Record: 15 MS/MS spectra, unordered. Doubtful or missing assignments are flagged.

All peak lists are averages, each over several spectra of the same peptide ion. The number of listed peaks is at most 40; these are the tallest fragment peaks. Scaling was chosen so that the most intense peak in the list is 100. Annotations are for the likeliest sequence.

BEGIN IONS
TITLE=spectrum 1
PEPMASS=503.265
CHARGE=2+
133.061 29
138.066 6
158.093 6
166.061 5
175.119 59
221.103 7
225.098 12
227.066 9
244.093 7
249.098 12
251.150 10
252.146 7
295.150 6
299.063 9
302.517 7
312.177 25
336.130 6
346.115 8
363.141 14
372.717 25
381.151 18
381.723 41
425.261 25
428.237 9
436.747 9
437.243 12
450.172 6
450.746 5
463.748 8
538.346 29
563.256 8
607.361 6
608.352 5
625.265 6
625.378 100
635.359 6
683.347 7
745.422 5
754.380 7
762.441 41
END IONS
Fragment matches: 175.119 = y1+ +R; 312.177 = y2+ +H; 425.261 = y3+ +I; 538.346 = y4+ +L; 625.378 = y5+ +S; 762.441 = y6+ +H; 381.723 = y6++; 244.093 = b2+ +DQ; 381.151 = b3+ +H; 158.093 = y1-NH3+; 295.150 = y2-NH3+; 607.361 = y5-H2O+; 608.352 = y5-NH3+; 372.717 = y6-H2O++; 436.747 = y7-H2O++; 437.243 = y7-NH3++; 227.066 = b2-NH3+; 363.141 = b3-H2O+; 450.172 = b4-H2O+; 563.256 = b5-H2O+; 225.098 = int. HS; 251.150 = int. IH
Possible peptides: {"DQHSLIHR": "99%"}

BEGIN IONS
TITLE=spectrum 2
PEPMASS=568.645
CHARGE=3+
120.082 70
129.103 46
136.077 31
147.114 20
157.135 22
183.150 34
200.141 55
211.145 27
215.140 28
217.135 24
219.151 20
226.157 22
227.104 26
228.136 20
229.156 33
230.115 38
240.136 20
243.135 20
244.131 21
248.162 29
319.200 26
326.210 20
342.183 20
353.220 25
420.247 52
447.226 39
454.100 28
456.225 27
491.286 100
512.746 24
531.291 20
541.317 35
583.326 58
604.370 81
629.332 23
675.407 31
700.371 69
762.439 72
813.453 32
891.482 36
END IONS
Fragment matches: 147.114 = y1+ +K; 248.162 = y2+ +T; 319.200 = y3+ +A; 420.247 = y4+ +T; 491.286 = y5+ +A; 604.370 = y6+ +L; 675.407 = y7+ +A; 762.439 = y8+ +S; 891.482 = y9+ +E; 240.136 = b2+ +E(-18.01)K; 353.220 = b3+ +I; 629.332 = b5+ +FE; 700.371 = b6+ +A; 813.453 = b7+ +L; 129.103 = y1-H2O+; 215.140 = int. LE-CO; 243.135 = int. LE; 244.131 = int. ATA; 120.082 = imm F
Possible peptides: {"E(-18.01)KIFEALESALATATK": "99%"}
From protein: Transcription termination/antitermination protein NusA (nusA, P0AFF6)

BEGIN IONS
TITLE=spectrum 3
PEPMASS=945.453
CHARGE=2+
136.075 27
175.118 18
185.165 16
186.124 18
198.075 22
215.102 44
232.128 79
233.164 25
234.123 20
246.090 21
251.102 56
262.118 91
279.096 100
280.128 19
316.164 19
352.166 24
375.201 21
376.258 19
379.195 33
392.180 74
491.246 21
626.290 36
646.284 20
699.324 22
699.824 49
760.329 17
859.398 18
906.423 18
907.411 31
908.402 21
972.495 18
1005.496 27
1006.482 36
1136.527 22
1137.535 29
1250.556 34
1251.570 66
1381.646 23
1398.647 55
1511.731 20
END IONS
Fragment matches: 232.128 = y2+ +NV; 379.195 = y3+ +F; 279.096 = b2+ +DY; 392.180 = b3+ +I; 491.246 = b4+ +V; 906.423 = b8+; 1005.496 = b9+ +V; 1136.527 = b10+ +M; 1251.570 = b11+ +N(+0.98); 626.290 = b11++; 1398.647 = b12+ +F; 699.824 = b12++; 1511.731 = b13+ +L; 215.102 = y2-NH3+; 1381.646 = b12-NH3+; 251.102 = a2+; 234.123 = int. FN-CO; 262.118 = int. FN; 375.201 = int. LFN; 136.075 = imm Y; 1137.535 = b10+ M+1
Possible peptides: {"DYIVKDGDVMN(+0.98)FLFNV": "99%"}
From protein: Ribosome-binding ATPase YchF (ychF, P0ABU2)

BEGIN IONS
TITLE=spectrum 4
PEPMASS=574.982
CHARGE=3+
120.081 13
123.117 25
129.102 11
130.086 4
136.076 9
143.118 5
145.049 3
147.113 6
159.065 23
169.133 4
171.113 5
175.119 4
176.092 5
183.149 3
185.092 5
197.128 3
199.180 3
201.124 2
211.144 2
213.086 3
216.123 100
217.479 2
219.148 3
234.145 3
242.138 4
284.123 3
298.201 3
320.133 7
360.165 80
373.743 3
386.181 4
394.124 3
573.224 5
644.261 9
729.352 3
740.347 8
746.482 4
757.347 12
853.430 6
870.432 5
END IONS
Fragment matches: 147.113 = y1+ +K; 746.482 = y6+; 373.743 = y6++; 213.086 = b2+ +DP; 284.123 = b3+ +A; 129.102 = y1-H2O+; 130.086 = y1-NH3+; 185.092 = a2+; 136.076 = imm Y
Possible peptides: {"DPAVDKYSTPLLYLK": "90%"}
From protein: Serine acetyltransferase (cysE, P0A9D4)

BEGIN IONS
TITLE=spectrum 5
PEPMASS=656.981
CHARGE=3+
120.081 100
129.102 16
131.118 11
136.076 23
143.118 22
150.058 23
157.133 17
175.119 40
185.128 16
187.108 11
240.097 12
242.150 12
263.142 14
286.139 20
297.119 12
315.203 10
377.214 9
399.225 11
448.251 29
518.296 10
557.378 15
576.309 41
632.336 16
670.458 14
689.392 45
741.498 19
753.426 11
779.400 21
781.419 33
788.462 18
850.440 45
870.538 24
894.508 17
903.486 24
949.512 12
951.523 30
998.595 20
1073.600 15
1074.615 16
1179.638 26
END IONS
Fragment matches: 175.119 = y1+ +R; 518.296 = y4+ +LTE; 632.336 = y5+ +N; 779.400 = y6+ +F; 850.440 = y7+ +A; 949.512 = y8+ +V; 240.097 = b2-H2O+; 297.119 = b3-H2O+; 286.139 = int. GLN(+0.98); 120.081 = imm F
Possible peptides: {"EQGLN(+0.98)SENFVAFNLTER": "50%", "EQGLNSEN(+0.98)FVAFNLTER": "40%"}
From protein: Phosphoenolpyruvate carboxykinase (ATP) (pckA, P22259)

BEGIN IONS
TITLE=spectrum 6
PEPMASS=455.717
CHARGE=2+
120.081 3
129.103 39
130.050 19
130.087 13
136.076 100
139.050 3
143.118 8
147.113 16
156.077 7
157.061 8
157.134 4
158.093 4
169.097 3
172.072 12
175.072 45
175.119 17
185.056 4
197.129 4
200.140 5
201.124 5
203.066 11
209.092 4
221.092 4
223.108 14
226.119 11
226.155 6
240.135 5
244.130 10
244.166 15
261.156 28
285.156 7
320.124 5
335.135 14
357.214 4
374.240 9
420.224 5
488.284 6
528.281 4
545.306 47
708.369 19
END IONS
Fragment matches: 147.113 = y1+ +K; 261.156 = y2+ +N; 374.240 = y3+ +L; 488.284 = y4+ +N; 545.306 = y5+ +G; 708.369 = y6+ +Y; 203.066 = b2+ +DS; 129.103 = y1-H2O+; 130.087 = y1-NH3+; 244.130 = y2-NH3+; 357.214 = y3-NH3+; 528.281 = y5-NH3+; 185.056 = b2-H2O+; 175.072 = a2+; 172.072 = int. GN; 221.092 = int. YG; 285.156 = int. GNL; 335.135 = int. YGN; 136.076 = imm Y
Possible peptides: {"DSYGNLNK": "99%"}

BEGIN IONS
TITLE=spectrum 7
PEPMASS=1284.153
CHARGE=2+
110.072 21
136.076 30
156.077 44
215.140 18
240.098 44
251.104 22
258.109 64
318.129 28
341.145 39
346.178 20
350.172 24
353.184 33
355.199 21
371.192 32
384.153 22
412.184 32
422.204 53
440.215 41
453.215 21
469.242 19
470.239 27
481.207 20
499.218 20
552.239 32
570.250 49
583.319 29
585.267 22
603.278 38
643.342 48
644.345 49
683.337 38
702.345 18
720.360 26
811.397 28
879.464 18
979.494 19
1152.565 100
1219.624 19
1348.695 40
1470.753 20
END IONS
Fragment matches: 156.077 = y1+ +H; 470.239 = y4+ +QSV; 583.319 = y5+ +I; 1152.565 = y12+; 1348.695 = y14+ +PV; 258.109 = b2+ +EQ; 371.192 = b3+ +L; 720.360 = b6+ +SYV; 1219.624 = b11+; 453.215 = y4-NH3+; 240.098 = b2-H2O+; 353.184 = b3-H2O+; 440.215 = b4-H2O+; 603.278 = b5-H2O+; 702.345 = b6-H2O+; 251.104 = int. SY; 341.145 = int. PGGE; 350.172 = int. SYV; 412.184 = int. PGGEA; 499.218 = int. PGGEAS; 110.072 = imm H; 136.076 = imm Y
Possible peptides: {"EQLSYVIGTEVPVPGGEASAIQSVH": "90%"}
From protein: D-tagatose-1,6-bisphosphate aldolase subunit GatZ (gatZ, P0C8J8)

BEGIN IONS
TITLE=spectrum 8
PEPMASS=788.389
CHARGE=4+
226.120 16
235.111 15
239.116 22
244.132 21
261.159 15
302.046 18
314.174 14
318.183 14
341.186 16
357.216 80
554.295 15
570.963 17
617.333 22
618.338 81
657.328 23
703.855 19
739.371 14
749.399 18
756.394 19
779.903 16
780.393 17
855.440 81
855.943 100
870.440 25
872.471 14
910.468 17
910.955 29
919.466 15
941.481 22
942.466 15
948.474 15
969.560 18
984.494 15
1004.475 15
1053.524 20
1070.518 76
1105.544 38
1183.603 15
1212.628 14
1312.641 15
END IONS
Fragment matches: 969.560 = y9+; 855.943 = y15++; 570.963 = y15+++; 984.494 = y17++ +EQ; 1105.544 = y19++ +EL; 657.328 = b5+; 756.394 = b6+ +V; 870.440 = b7+ +N; 941.481 = b8+ +A; 1070.518 = b9+ +E; 1183.603 = b10+ +L; 1312.641 = b11+ +E; 910.955 = y16-H2O++; 739.371 = b6-NH3+; 226.120 = int. QP; 314.174 = int. AEL
Possible peptides: {"ERLEEVNAELEQPDVWN(+0.98)EPERAQALGK": "65%", "ERLEEVNAELEQ(+0.98)PDVWNEPERAQALGK": "25%"}
From protein: Peptide chain release factor RF2 (prfB, P07012)

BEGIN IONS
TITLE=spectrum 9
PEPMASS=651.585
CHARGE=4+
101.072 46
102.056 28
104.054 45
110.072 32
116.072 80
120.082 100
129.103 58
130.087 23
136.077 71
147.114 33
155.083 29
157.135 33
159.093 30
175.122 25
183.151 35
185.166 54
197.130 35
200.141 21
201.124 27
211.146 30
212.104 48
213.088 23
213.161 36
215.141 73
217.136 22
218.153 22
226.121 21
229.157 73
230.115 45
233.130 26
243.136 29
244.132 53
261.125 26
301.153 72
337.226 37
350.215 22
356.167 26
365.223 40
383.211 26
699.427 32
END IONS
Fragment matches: 147.114 = y1+ +K; 218.153 = y2+ +A; 699.427 = y6+; 350.215 = y6++; 243.136 = b2+ +EI; 129.103 = y1-H2O+; 130.087 = y1-NH3+; 201.124 = y2-NH3+; 200.141 = y4-NH3++; 356.167 = b3-H2O+; 102.056 = a1+; 215.141 = a2+; 383.211 = int. PWV; 101.072 = imm Q; 104.054 = imm M; 136.077 = imm Y; 159.093 = imm W
Possible peptides: {"EIMALADLAN(+0.98)RYVDEQAPWVVAK": "60%", "another sequence or form": "40%"}

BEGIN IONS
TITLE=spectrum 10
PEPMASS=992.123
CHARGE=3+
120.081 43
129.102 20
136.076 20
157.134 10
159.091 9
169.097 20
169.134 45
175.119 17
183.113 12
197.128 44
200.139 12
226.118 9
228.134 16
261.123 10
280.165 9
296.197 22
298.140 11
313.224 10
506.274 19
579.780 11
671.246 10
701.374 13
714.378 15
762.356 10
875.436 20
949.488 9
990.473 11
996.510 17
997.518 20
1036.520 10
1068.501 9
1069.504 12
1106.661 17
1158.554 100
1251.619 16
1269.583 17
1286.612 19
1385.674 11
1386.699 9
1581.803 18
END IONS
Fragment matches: 175.119 = y1+ +R; 762.356 = y6+; 875.436 = y7+ +L; 990.473 = y8+ +D; 1158.554 = y10+ +PA; 579.780 = y10++; 1286.612 = y11+ +Q; 1385.674 = y12+ +V; 1581.803 = y14+ +PV; 1269.583 = y11-NH3+; 296.197 = int. PVV; 159.091 = imm W; 1386.699 = y12+ M+1
Possible peptides: {"EEM(+15.99)N(+0.98)NAGAIEVSMPVVQPADLWQESGR": "30%", "EEM(+15.99)NN(+0.98)AGAIEVSMPVVQPADLWQESGR": "30%", "EEMN(+0.98)NAGAIEVSM(+15.99)PVVQPADLWQESGR": "25%"}
From protein: Proline--tRNA ligase (proS, P16659)

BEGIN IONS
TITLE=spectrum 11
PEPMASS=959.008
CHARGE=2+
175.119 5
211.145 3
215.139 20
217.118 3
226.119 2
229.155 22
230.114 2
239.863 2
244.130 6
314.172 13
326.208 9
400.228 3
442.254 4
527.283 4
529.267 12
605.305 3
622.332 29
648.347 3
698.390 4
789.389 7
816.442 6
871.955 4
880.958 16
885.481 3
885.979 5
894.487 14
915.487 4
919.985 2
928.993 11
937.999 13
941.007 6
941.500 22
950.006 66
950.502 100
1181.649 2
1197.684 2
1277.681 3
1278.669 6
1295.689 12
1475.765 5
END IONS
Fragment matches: 175.119 = y1+ +R; 622.332 = y5+; 1475.765 = y13+; 816.442 = y14++ +R; 894.487 = y15++ +R; 442.254 = b3+ +ERR; 1295.689 = b11+; 648.347 = b11++; 871.955 = b15++; 605.305 = y5-NH3+; 885.481 = y15-H2O++; 885.979 = y15-NH3++; 1277.681 = b11-H2O+; 1278.669 = b11-NH3+; 950.006 = p-H2O++; 950.502 = p-NH3++; 211.145 = int. PL
Possible peptides: {"ERRPLSWVVGDQGVYR": "90%"}
From protein: NADH-quinone oxidoreductase subunit B (nuoB, P0AFC7)

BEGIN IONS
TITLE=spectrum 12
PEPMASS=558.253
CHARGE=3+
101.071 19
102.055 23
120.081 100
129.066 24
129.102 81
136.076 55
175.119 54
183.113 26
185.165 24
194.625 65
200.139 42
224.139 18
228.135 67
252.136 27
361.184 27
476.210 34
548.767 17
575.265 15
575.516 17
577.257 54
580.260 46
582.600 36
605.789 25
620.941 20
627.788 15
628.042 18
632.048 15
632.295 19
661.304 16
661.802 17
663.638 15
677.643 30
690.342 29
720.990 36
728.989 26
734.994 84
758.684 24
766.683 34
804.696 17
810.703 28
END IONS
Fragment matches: 175.119 = y1+ +R; 361.184 = y3+ +AD; 476.210 = y4+ +D; 577.257 = y5+ +T; 690.342 = y6+ +L; 605.789 = y10++; 661.304 = y11-H2O++; 661.802 = y11-NH3++; 102.055 = a1+; 120.081 = imm F; 136.076 = imm Y
Possible peptides: {"EGFENYDKLTDADR": "90%"}

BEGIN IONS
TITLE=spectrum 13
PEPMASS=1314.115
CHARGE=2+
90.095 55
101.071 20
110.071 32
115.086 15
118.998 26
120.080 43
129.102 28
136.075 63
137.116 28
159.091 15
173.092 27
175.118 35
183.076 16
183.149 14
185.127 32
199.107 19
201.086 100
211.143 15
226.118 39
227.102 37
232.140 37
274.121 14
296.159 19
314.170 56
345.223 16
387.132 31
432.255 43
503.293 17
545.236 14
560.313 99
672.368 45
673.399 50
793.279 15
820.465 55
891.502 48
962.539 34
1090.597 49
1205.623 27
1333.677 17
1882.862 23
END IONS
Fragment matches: 175.118 = y1+ +R; 232.140 = y2+ +G; 345.223 = y3+ +I; 432.255 = y4+ +S; 503.293 = y5+ +A; 560.313 = y6+ +G; 673.399 = y7+ +L; 820.465 = y8+ +F; 891.502 = y9+ +A; 962.539 = y10+ +A; 1090.597 = y11+ +Q; 1205.623 = y12+ +D; 1333.677 = y13+ +Q; 1882.862 = y17+; 201.086 = b2+ +EA; 314.170 = b3+ +L; 183.076 = b2-H2O+; 296.159 = b3-H2O+; 173.092 = a2+; 185.127 = int. AL; 199.107 = int. PE-CO; 227.102 = int. PE; 274.121 = int. LGC; 387.132 = int. PEC(+57.02); 793.279 = int. PEC(+57.02)YQD; 101.071 = imm Q; 120.080 = imm F; 136.075 = imm Y
Possible peptides: {"EALLGCASPEC(+57.02)YQDQAAFLGASIGR": "99%"}
From protein: Aldose 1-epimerase (galM, P0A9C3)

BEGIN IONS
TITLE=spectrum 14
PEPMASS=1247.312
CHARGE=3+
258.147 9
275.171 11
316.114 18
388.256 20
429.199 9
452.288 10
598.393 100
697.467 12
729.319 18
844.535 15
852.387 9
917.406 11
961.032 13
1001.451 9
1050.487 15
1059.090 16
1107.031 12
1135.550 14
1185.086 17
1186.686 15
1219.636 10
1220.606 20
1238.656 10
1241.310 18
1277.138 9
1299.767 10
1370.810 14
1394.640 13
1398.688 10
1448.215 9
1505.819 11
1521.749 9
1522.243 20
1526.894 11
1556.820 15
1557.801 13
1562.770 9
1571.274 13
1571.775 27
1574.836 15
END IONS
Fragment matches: 275.171 = y2+ +QK; 388.256 = y3+ +L; 598.393 = y5+ +PI; 697.467 = y6+ +V; 844.535 = y7+ +F; 1574.836 = y29++; 316.114 = b3+ +EDA; 429.199 = b4+ +I; 729.319 = b6+ +YH; 917.406 = b8+ +ST; 1394.640 = b12+; 852.387 = b15++ +PPD; 1050.487 = b19++; 1107.031 = b20++ +L; 1135.550 = b21++ +G; 1185.086 = b22++ +V; 1220.606 = b23++ +A; 1277.138 = b24++ +L; 1522.243 = b28++; 1571.775 = b29++ +V; 258.147 = y2-NH3+; 1562.770 = b29-H2O++; 1241.310 = p-H2O+++; 452.288 = int. PILQ
Possible peptides: {"EDAIYHSTYTGRPPDEPAVLGVALN(+0.98)EVFVPILQK": "99%"}
From protein: 3-octaprenyl-4-hydroxybenzoate carboxy-lyase (ubiD, P0AAB4)

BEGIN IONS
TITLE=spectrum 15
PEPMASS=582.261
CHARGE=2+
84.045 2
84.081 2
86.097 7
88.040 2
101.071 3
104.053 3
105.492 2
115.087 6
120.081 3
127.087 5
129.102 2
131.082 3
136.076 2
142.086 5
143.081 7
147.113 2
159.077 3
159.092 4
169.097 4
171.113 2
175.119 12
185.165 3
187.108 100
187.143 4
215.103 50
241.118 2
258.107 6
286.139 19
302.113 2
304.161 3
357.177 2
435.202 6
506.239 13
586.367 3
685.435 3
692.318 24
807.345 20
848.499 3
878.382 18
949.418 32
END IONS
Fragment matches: 175.119 = y1+ +R; 304.161 = y2+ +E; 435.202 = y3+ +M; 506.239 = y4+ +A; 692.318 = y5+ +W; 807.345 = y6+ +D; 878.382 = y7+ +A; 949.418 = y8+ +A; 215.103 = b2+ +DV; 286.139 = b3+ +A; 357.177 = b4+ +A; 88.040 = a1+; 187.108 = a2+; 115.087 = int. AA-CO; 143.081 = int. AA; 171.113 = int. VA; 258.107 = int. AAD; 302.113 = int. DW; 84.045 = imm E-H2O; 104.053 = imm M; 159.092 = imm W
Possible peptides: {"DVAADWAMER": "99%"}

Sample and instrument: The sample was sourced from Escherichia coli. Dissociation method: HCD.